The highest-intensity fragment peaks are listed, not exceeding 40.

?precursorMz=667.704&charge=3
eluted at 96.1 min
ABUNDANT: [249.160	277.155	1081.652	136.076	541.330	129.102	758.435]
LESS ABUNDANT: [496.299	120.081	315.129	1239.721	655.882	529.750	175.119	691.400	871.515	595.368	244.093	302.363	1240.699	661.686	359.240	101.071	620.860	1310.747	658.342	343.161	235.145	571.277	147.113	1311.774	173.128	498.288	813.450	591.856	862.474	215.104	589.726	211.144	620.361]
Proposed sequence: LYVDQAAGTPLLYVHALR via the M+1 peak (0.90)
Molecular formula: C93H146N24O25
Theoretical neutral mass: 1999.0891 Da
Protein match: Proto-oncogene tyrosine-protein kinase receptor Ret (RET, P07949)
Location: 40-57
Species: Homo sapiens
Peak identities: 175.12 y1, 359.24 y3, 496.30 y4, 595.37 y5, 758.44 y6, 871.52 y7, 1081.65 y9, 541.33 y9++, 591.86 y10++, 1239.72 y11, 620.36 y11++, 1310.75 y12, 655.88 y12++, 691.40 y13++, 862.47 y16++, 277.16 b2, 249.16 a2, 211.14 internal PL, 215.10 internal VD, 244.09 internal DQ, 315.13 internal DQA, 343.16 internal VDQ, 101.07 imm(Q), 136.08 imm(Y), 620.86 y11++ isotope

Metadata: The sample was taken from Homo sapiens. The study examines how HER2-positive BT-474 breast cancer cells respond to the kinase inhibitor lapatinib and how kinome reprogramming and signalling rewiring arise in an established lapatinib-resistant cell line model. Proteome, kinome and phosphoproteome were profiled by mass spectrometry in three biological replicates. For digestion, trypsin was used. The technique used to fragment the peptides was HCD.